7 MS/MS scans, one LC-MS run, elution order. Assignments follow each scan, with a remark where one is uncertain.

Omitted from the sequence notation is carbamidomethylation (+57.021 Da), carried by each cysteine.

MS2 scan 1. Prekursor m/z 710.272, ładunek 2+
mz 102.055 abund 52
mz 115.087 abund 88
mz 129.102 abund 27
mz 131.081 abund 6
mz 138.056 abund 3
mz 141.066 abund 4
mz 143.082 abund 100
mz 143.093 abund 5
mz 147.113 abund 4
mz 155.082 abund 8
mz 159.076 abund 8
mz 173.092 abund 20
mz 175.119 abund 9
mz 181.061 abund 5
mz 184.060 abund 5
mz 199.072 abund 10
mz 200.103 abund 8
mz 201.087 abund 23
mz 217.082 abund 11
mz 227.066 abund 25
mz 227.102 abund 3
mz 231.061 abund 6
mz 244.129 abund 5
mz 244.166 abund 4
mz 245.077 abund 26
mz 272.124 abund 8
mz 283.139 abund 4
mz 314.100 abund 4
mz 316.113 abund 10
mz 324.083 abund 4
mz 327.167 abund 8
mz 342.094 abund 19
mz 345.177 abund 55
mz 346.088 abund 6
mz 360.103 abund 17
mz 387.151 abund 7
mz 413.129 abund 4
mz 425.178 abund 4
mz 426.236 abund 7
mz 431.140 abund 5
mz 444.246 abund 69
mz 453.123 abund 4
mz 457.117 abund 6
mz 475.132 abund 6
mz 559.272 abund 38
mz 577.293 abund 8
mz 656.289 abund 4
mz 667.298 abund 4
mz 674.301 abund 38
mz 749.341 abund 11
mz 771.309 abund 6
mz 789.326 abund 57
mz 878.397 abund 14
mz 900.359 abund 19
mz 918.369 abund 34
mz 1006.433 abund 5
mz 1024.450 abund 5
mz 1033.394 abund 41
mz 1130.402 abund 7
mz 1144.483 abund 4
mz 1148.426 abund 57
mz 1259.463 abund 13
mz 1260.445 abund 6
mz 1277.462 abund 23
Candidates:
1. AAEDDEDDDVD[Dehydrated]TK | medium, 65%
2. AAEDDEDDDVDT[Dehydrated]K | very low, 20%
The doubt is over which residue is modified.
Taxon: Homo sapiens; Observed mass: 1418.529 Da
Matched peaks, assuming the first: immonium E at 102.055, a2 at 115.087, y1-H2O at 129.102, b2 at 143.082, y1 at 147.113, internal AE-CO at 173.092, internal D[Dehydrated]T-H2O at 181.061, internal D[Dehydrated]T at 199.072, internal AE at 201.087, internal ED-CO at 217.082, internal ED-H2O at 227.066, internal DD at 231.061, a3 at 244.129, internal ED at 245.077, b3 at 272.124, internal AED at 316.113, y3-H2O at 327.167, internal EDD-H2O at 342.094, y3 at 345.177, internal DDD at 346.088, internal EDD at 360.103, b4 at 387.151, y4-H2O at 426.236, internal AEDD at 431.140, y4 at 444.246, internal DDED at 475.132, y5 at 559.272, y6-H2O at 656.289, y6 at 674.301, y7-H2O at 771.309, y7 at 789.326, y8-H2O at 900.359, y8 at 918.369, y9 at 1033.394, y10-H2O at 1130.402, y10 at 1148.426, y11-H2O at 1259.463, y11-NH3 at 1260.445, y11 at 1277.462

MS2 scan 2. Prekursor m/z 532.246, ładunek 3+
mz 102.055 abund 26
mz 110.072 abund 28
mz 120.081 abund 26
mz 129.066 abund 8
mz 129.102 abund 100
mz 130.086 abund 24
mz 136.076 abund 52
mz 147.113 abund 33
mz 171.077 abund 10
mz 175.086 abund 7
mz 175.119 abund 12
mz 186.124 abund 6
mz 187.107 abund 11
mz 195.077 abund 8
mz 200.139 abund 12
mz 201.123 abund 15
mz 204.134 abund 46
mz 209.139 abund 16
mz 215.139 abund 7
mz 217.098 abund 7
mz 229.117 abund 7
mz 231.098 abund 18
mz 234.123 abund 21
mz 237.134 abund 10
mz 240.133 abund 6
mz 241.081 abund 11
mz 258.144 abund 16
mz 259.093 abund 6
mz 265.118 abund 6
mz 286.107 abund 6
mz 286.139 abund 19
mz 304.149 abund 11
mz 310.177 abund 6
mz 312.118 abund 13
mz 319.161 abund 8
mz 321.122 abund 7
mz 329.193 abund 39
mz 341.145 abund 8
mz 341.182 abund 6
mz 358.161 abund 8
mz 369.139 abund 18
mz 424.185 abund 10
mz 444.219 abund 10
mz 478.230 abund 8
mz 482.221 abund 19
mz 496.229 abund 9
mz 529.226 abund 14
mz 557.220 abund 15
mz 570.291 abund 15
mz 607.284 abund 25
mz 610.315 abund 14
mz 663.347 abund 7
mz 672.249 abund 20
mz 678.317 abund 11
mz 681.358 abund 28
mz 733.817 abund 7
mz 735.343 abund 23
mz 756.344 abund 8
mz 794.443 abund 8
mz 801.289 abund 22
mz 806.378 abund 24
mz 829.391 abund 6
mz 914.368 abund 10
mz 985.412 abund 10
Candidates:
1. KD[Dehydrated]DTDDEIAKYDGK | low, 40%
2. KDD[Dehydrated]TDDEIAKYDGK | low, 40%
The doubt is over which residue is modified.
Observed mass: 1593.716 Da
Matched peaks, assuming the first: immonium E at 102.055, y1-H2O at 129.102, y1-NH3 at 130.086, immonium Y at 136.076, y1 at 147.113, b3²⁺ at 171.077, y2-H2O at 186.124, y2-NH3 at 187.107, y2 at 204.134, y3 at 319.161, b3 at 341.145, y6²⁺ at 341.182, internal DEI at 358.161, b4-H2O at 424.185, internal AKYD at 478.230, y4 at 482.221, a5 at 529.226, b5 at 557.220, y5 at 610.315, y6-H2O at 663.347, b6 at 672.249, y6 at 681.358, y13²⁺ at 733.817, y7 at 794.443, b7 at 801.289, b8 at 914.368, b9 at 985.412

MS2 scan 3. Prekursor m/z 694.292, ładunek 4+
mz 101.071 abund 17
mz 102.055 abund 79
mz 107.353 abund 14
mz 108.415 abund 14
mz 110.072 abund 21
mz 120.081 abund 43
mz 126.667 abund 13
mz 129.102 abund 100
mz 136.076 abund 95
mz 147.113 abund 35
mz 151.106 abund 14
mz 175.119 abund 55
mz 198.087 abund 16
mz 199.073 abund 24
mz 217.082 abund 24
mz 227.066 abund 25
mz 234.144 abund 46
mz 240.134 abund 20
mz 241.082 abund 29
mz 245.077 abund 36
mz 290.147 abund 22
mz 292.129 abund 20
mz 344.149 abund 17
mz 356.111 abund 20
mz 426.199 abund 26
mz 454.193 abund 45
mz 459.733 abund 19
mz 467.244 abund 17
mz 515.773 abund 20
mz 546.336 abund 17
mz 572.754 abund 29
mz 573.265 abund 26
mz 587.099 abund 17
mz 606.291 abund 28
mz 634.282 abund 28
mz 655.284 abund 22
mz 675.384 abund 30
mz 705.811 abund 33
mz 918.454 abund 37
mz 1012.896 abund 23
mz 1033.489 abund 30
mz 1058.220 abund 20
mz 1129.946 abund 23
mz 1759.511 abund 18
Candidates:
1. YQGDGIVEDEEETM[Oxidation]EN[Deamidated]NEEKKDR | fairly high, 85%
PTMs: oxidation on M14 and deamidation on N16; Explained intensity: 43%; Taxon: Homo sapiens; Observed mass: 2773.139 Da; Order not shown by the fragments: Y1-Q2, G3-I6, V7-E12, M14-E15, N17-E18
Matched peaks: immonium Q at 101.071, immonium E at 102.055, immonium Y at 136.076, y1 at 175.119, y2 at 290.147, b2 at 292.129, y7²⁺ at 459.733, y4 at 546.336, a6 at 606.291, b6 at 634.282, y10²⁺ at 655.284, y5 at 675.384, y11²⁺ at 705.811, y7 at 918.454, y16-NH3²⁺ at 1012.896, y8 at 1033.489

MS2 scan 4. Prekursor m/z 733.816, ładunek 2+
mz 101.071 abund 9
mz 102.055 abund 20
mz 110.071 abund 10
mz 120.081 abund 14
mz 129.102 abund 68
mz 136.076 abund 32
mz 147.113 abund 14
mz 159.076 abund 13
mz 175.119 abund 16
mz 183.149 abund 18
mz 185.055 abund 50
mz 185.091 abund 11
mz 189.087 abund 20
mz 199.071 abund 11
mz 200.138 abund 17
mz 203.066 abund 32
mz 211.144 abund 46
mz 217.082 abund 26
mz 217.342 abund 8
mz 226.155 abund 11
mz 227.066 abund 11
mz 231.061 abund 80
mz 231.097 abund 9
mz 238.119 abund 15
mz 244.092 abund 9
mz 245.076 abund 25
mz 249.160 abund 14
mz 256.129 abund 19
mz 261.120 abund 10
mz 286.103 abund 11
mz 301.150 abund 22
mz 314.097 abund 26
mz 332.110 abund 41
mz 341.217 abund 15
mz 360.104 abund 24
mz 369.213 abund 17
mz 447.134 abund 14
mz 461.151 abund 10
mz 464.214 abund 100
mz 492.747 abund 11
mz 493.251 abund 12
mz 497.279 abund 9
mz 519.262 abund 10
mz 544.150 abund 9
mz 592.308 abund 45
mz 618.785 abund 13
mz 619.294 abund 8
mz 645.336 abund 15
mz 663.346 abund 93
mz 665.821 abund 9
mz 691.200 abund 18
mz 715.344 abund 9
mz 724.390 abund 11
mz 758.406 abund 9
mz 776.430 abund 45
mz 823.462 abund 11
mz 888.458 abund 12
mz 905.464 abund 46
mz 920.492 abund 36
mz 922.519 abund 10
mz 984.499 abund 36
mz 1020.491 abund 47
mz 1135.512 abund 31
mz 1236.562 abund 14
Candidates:
1. DDTDDEIAKYD[Dehydrated]GK | fairly high, 85%
PTMs: dehydration on D11; Explained intensity: 67%; Taxon: Homo sapiens; Observed mass: 1465.617 Da; Order not shown by the fragments: D11-G12
Matched peaks: immonium E at 102.055, y1-H2O at 129.102, immonium Y at 136.076, y1 at 147.113, internal DT-CO at 189.087, internal DT-H2O at 199.071, internal AK at 200.138, a2 at 203.066, internal DT at 217.082, internal DE-H2O at 227.066, b2 at 231.061, internal DE at 245.076, y3 at 301.150, b3-H2O at 314.097, b3 at 332.110, internal DDE at 360.104, b4 at 447.134, internal TDDE at 461.151, y4 at 464.214, b5-H2O at 544.150, y5 at 592.308, y11²⁺ at 618.785, y6-H2O at 645.336, y6 at 663.346, b6 at 691.200, y7-H2O at 758.406, y7 at 776.430, y8-NH3 at 888.458, y8 at 905.464, y9 at 1020.491, y10 at 1135.512, y11 at 1236.562

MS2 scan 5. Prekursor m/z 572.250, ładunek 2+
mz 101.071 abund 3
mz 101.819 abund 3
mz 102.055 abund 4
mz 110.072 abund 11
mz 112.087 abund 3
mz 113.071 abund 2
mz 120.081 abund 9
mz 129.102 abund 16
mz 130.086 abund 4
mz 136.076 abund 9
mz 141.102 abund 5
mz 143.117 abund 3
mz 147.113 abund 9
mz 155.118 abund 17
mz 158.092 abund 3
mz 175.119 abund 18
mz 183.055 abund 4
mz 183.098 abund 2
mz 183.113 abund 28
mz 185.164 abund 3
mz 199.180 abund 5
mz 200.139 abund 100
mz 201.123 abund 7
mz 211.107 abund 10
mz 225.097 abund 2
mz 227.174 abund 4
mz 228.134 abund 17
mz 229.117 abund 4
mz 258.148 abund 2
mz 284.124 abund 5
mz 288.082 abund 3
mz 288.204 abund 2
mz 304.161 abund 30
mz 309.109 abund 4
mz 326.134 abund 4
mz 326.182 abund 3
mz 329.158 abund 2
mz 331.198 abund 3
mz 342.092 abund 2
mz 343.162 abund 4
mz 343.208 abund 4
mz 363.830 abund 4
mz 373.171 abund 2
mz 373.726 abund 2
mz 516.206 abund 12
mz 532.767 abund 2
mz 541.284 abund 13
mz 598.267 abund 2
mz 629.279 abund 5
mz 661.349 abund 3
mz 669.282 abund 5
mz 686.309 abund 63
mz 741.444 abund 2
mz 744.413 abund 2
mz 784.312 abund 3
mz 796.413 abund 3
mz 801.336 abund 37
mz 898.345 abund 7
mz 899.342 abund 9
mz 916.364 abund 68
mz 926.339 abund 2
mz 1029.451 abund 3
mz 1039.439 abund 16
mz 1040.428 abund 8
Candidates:
1. NLDDGID[Dehydrated]DER | low, 45%
2. NLDDGIDD[Dehydrated]ER | low, 45%
The doubt is over which residue is modified.
Observed mass: 1142.485 Da
Matched peaks, assuming the first: immonium E at 102.055, immonium R-NH3 at 112.087, y1-NH3 at 158.092, y1 at 175.119, a2 at 200.139, internal LD-CO at 201.123, b2-NH3 at 211.107, b2 at 228.134, internal LD at 229.117, internal DDG at 288.082, y2 at 304.161, b3-NH3 at 326.134, internal D[Dehydrated]DE at 342.092, b3 at 343.162, y4 at 516.206, y6-NH3 at 669.282, y6 at 686.309, y7-NH3 at 784.312, y7 at 801.336, y8-H2O at 898.345, y8-NH3 at 899.342, y8 at 916.364, y9 at 1029.451

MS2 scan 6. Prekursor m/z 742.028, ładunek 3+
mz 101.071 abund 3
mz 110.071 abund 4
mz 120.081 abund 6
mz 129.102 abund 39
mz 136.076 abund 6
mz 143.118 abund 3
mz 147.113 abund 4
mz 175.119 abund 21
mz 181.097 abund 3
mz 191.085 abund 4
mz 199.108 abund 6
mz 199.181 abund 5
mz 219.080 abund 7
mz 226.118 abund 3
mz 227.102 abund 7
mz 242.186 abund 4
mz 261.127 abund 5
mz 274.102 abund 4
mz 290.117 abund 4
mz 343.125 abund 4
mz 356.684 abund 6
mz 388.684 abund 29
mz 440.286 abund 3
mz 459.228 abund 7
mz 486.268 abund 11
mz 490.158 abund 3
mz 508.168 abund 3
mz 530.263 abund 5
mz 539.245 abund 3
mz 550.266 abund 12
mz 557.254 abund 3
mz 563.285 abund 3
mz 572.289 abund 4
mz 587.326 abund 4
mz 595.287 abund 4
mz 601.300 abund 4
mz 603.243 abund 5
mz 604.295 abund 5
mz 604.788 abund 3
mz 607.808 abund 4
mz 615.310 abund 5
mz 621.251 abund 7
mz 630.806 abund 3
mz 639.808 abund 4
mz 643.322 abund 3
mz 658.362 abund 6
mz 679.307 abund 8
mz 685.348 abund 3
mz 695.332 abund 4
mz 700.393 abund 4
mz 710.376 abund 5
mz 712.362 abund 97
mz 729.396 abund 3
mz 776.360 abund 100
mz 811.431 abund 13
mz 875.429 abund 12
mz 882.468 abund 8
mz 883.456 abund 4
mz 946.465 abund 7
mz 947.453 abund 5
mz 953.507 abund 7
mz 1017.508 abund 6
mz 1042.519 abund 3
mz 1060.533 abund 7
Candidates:
1. GDTSMLKPTLM[Dioxidation]AAVPEIM[Oxidation]DR | very low, 30%
2. GDTSM[Dioxidation]LKPTLMAAVPEIM[Oxidation]DR | very low, 10%
The doubt is over which residue is modified.
Observed mass: 2223.062 Da
Matched peaks, assuming the first: y1 at 175.119, b3 at 274.102, b4-H2O at 343.125, y6-CH4SO²⁺ at 356.684, y6²⁺ at 388.684, internal LKPT at 440.286, y4-CH4SO at 486.268, y4 at 550.266, b11-H2O²⁺ at 595.287, y5-CH4SO at 615.310, b12-H2O²⁺ at 630.806, b12²⁺ at 639.808, y5 at 679.307, y6-CH4SO at 712.362, y6 at 776.360, y7-CH4SO at 811.431, y7 at 875.429, y8-CH4SO at 882.468, y8 at 946.465, y9-CH4SO at 953.507, y9 at 1017.508

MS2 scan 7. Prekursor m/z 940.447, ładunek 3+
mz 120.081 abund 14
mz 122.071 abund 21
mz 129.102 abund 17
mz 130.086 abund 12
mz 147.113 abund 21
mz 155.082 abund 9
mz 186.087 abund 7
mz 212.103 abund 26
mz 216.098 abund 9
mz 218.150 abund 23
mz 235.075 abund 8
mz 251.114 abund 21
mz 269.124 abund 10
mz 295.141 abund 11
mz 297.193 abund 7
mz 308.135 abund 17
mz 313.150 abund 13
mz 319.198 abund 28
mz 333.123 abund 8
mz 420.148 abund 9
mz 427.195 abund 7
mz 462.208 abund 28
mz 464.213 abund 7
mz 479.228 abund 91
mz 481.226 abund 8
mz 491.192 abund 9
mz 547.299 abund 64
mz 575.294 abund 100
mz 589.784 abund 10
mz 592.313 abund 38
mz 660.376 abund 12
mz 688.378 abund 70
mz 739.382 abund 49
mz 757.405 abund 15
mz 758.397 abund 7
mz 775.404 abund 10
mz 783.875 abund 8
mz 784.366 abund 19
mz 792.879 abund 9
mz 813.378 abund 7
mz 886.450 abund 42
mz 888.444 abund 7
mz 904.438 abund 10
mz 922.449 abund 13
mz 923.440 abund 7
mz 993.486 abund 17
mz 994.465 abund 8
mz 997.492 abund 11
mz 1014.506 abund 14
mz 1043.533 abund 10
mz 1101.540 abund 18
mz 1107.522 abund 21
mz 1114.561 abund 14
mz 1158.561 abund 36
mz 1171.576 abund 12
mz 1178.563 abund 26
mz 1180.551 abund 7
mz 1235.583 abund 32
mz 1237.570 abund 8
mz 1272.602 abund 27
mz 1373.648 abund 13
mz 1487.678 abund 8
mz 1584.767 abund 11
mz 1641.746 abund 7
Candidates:
1. HTGPGILS[Formyl]MANAGPNTNGSQFFICTAK | very low, 15%
2. [Formyl]-HTGPGILSMANAGPNTNGSQFFICTAK | very low, 5%
3. HT[Formyl]GPGILSMANAGPNTNGSQFFICTAK | very low, 5%
The doubt is over which residue is modified.
Observed mass: 2818.319 Da
Matched peaks, assuming the first: immonium F at 120.081, y1-H2O at 129.102, y1-NH3 at 130.086, y1 at 147.113, internal GP at 155.082, internal AN at 186.087, internal PN at 212.103, internal NT at 216.098, y2 at 218.150, internal GPN at 269.124, internal FF at 295.141, internal PNT at 313.150, y3 at 319.198, internal CTA at 333.123, internal PNTN at 427.195, y4 at 479.228, b12²⁺ at 589.784, y5 at 592.313, y6 at 739.382, y14-H2O²⁺ at 783.875, y14-NH3²⁺ at 784.366, y14²⁺ at 792.879, y7 at 886.450, b9-H2O at 904.438, b9 at 922.449, b10 at 993.486, y8 at 1014.506, y9 at 1101.540, b11 at 1107.522, y10 at 1158.561, b12 at 1178.563, b13 at 1235.583, y11 at 1272.602, y12 at 1373.648

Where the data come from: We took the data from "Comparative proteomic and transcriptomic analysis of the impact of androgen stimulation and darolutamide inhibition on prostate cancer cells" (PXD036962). The biological source of the sample is Homo sapiens. Sample details: strain: VCaP; material: prostate cancer cell line. Protease for the digest: trypsin. For these measurements the instrument was Q Exactive Plus and fragmentation was done by HCD.